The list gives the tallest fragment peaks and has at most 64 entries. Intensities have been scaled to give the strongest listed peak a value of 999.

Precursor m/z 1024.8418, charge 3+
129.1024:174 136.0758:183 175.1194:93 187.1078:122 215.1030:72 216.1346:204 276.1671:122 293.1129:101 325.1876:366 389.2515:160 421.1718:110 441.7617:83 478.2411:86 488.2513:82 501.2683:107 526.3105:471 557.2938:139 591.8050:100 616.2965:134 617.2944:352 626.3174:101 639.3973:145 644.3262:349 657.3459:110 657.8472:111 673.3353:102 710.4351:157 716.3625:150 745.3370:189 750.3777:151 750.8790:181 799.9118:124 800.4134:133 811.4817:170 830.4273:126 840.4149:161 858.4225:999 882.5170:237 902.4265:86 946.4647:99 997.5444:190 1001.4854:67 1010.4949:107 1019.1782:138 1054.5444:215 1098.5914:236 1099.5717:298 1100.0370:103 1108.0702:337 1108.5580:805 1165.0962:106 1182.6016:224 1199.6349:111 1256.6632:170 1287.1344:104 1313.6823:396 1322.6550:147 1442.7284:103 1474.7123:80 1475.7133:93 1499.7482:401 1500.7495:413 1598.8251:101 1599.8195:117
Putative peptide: DVSKADEIPVQYEVGEGGTTDATAIHLTR
Match confidence: very strong, 99%
Modified residues: none
Chemical formula: C131H210N36O49
Calculated monoisotopic mass: 3071.5047 Da
Precursor mass error: -0.4 ppm
Cleavages seen: 25 of 28
Protein: Endoglucanase (MMP1116, Q6LY75)
Location: 277-305
Organism: Methanococcus maripaludis
Order not fixed by the main ion series: D1-V2, S3-A5
Peaks accounted for: {"136.0758": "imm Y", "175.1194": "y1", "187.1078": "a2", "215.1030": "b2", "216.1346": "internal SK", "276.1671": "y2", "293.1129": "internal YE", "325.1876": "internal PVQ", "389.2515": "y3", "421.1718": "internal QYE", "441.7617": "y8++", "478.2411": "b9++", "488.2513": "internal PVQY", "501.2683": "b5", "526.3105": "y4", "591.8050": "b11++", "616.2965": "b6", "617.2944": "internal PVQYE", "639.3973": "y5", "657.3459": "y13++", "657.8472": "y13++ 13C", "673.3353": "b12++", "710.4351": "y6", "716.3625": "internal PVQYEV", "745.3370": "b7", "750.3777": "y15++", "750.8790": "y15++ 13C", "799.9118": "y16++", "800.4134": "y16++ 13C", "811.4817": "y7", "830.4273": "a8", "840.4149": "b8-H2O", "858.4225": "b8", "882.5170": "y8", "997.5444": "y9", "1001.4854": "y19-NH3++", "1019.1782": "precursor-NH3+++", "1054.5444": "b10", "1098.5914": "y10", "1182.6016": "b11", "1199.6349": "y11", "1256.6632": "y12", "1313.6823": "y13", "1442.7284": "y14", "1474.7123": "b13", "1475.7133": "b13 13C", "1499.7482": "y15", "1500.7495": "y15 13C", "1598.8251": "y16", "1599.8195": "y16 13C"}

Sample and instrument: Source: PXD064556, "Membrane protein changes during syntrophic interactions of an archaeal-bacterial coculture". The study covers Nitratidesulfovibrio vulgaris str. Hildenborough and Methanococcus maripaludis S2. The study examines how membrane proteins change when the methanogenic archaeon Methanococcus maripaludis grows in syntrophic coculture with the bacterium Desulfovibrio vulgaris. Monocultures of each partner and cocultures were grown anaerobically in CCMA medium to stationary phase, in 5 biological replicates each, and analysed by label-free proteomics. Proteins were cut into peptides with trypsin. Fragmentation by HCD; spectra measured on Orbitrap Exploris 480.